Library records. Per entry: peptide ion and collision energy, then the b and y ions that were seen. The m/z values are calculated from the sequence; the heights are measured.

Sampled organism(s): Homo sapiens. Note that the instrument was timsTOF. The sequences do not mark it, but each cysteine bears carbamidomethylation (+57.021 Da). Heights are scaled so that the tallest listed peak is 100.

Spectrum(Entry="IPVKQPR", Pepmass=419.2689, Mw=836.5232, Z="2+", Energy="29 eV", peaks=[(211.144,83,"b2"),(310.213,81,"b3"),(400.230,73,"y3"),(528.325,100,"y4"),(627.394,80,"y5"),(724.446,18,"y6")])

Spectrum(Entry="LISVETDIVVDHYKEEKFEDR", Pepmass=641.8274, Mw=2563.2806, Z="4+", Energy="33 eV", peaks=[(314.207,26,"b3"),(419.188,18,"y3"),(540.770,32,"y8^2+"),(566.257,20,"y4"),(622.301,47,"y9^2+"),(690.831,24,"y10^2+"),(748.344,33,"y11^2+"),(797.878,41,"y12^2+"),(847.413,100,"y13^2+"),(903.955,25,"y14^2+"),(961.468,36,"y15^2+"),(1011.992,36,"y16^2+"),(1076.513,31,"y17^2+"),(1080.532,15,"y8"),(1126.047,41,"y18^2+")])

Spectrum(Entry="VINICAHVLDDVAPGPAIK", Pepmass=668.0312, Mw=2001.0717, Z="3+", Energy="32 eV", peaks=[(327.203,8,"b3"),(428.287,70,"y4"),(440.287,45,"b4"),(582.361,33,"y6"),(653.398,48,"y7"),(666.370,36,"y13^2+"),(675.348,100,"b12^2+"),(781.903,47,"y15^2+"),(808.413,46,"b7"),(838.445,42,"y16^2+"),(895.467,65,"y17^2+"),(907.482,63,"b8"),(952.009,52,"y18^2+"),(1194.673,41,"y12"),(1250.620,43,"b11"),(1331.732,28,"y13")])